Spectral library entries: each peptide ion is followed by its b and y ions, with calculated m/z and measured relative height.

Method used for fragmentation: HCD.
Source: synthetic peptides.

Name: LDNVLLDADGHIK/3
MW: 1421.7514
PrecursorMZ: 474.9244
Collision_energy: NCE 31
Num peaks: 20
147.113 664 y(1)
227.642 5 y(4)++
229.118 713 b(2)
260.197 218 y(2)
320.674 58 y(6)++
343.161 999 b(3)
434.730 25 y(8)++
442.230 520 b(4)
454.277 328 y(4)
491.272 140 y(9)++
540.806 28 y(10)++
555.314 81 b(5)
569.304 645 y(5)
640.341 408 y(6)
655.341 503 y(12)++
755.368 981 y(7)
854.462 11 b(8)
868.452 510 y(8)
981.536 499 y(9)
1194.648 12 y(11)

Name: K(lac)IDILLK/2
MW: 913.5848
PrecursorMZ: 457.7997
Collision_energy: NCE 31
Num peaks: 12
147.113 635 y(1)
260.197 397 y(2)
314.207 199 b(2)
328.205 6 b(5)++
373.281 174 y(3)
429.234 236 b(3)
486.365 138 y(4)
542.318 299 b(4)
601.392 999 y(5)
655.403 85 b(5)
714.476 347 y(6)
768.487 15 b(6)

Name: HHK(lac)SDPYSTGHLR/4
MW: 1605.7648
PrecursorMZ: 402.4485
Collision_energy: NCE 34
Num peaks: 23
138.066 38 b(2)++
175.119 406 y(1)
213.135 171 y(3)++
224.126 211 y(6)+++
238.124 156 b(3)++
241.645 75 y(4)++
275.125 863 b(2)
281.640 200 b(4)++
288.203 286 y(2)
292.169 87 y(5)++
310.831 94 y(8)+++
335.685 106 y(6)++
339.154 310 b(5)++
387.680 83 b(6)++
417.217 110 y(7)++
425.262 134 y(3)
475.241 108 b(3)
482.283 421 y(4)
562.273 66 b(4)
583.331 316 y(5)
670.363 999 y(6)
677.300 336 b(5)
833.426 513 y(7)